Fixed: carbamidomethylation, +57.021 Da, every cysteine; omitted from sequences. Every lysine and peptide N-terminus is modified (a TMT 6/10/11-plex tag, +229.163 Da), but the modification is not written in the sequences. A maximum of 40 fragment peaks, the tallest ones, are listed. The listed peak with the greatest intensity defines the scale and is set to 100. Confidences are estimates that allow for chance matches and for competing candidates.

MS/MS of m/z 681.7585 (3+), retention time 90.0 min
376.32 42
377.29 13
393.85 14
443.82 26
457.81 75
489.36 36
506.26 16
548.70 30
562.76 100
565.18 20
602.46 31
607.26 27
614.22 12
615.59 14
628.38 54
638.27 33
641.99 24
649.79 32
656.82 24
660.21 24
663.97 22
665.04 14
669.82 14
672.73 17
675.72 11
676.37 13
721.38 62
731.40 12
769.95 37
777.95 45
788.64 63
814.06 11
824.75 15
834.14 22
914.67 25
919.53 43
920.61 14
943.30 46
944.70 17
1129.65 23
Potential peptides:
1) KAQQPIMGEILK | near certain
Modifications: only the fixed ones
Molecular formula: C84[13C]12H166N19[15N]3O23S
Precursor error: +0.3 ppm
Matched intensity: 61%
Backbone bonds with an ion: 9 of 11
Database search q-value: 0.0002
Residues the ladder does not order: K1-Q3
Peak identities:
376.32	y1
377.29	y1 iso1
393.85	b3++
457.81	b4++
489.36	y2
506.26	b5++
562.76	b6++
565.18	y8++
602.46	y3
628.38	b7++
656.82	b8++
721.38	b9++
731.40	y4
777.95	b10++
788.64	y5
914.67	b4
919.53	y6
920.61	y6 iso1
1129.65	y8

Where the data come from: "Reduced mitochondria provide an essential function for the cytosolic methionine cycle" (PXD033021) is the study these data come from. The biological source of the sample is Paratrimastix pyriformis. Sample details: material: cells; tmt channels: differential centrifugation subcellular fractions (LOPIT). Peptides were produced with trypsin as the protease. MS/MS on Orbitrap Fusion, fragmentation by CID. Fragment masses are of low resolution, good to about 0.5 m/z.